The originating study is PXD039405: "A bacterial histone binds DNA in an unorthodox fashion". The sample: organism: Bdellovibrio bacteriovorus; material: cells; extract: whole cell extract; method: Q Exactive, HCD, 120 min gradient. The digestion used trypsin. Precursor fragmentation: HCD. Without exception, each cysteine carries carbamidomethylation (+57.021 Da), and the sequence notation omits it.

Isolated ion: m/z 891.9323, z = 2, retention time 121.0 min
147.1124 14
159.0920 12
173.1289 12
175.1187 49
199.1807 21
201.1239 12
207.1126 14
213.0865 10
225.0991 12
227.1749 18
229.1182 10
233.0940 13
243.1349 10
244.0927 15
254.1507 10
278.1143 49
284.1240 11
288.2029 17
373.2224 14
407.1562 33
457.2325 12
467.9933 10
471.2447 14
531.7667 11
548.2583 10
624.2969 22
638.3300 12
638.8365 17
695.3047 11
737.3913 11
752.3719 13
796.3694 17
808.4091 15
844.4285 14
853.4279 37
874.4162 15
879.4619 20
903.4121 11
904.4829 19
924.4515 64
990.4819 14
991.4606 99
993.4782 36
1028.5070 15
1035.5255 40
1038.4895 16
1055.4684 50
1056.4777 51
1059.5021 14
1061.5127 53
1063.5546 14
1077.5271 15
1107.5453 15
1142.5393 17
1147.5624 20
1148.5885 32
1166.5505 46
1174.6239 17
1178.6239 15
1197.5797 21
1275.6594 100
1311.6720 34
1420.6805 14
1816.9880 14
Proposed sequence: YNETPDALAALGYDAAK
Probability correct: 99%
Chemical formula: C79H119N19O28
Calculated mass: 1781.8472 Da
Precursor error: +1.6 ppm
Matched intensity: 24%
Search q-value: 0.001
Precursor neutral mass: 1781.850 Da
Order not fixed by the main ion series: Y1-N2, D6-L8, G12-A16
Annotation: {"147.11": "y1", "624.30": "y6", "737.39": "y7", "808.41": "y8", "879.46": "y9", "1178.62": "y12", "1275.66": "y13", "638.33": "y13 2+", "278.11": "b2", "407.16": "b3", "201.12": "y2-NH3", "1142.54": "b11-NH3", "284.12": "int(PDA)", "638.84": "y13 2+ M+1"}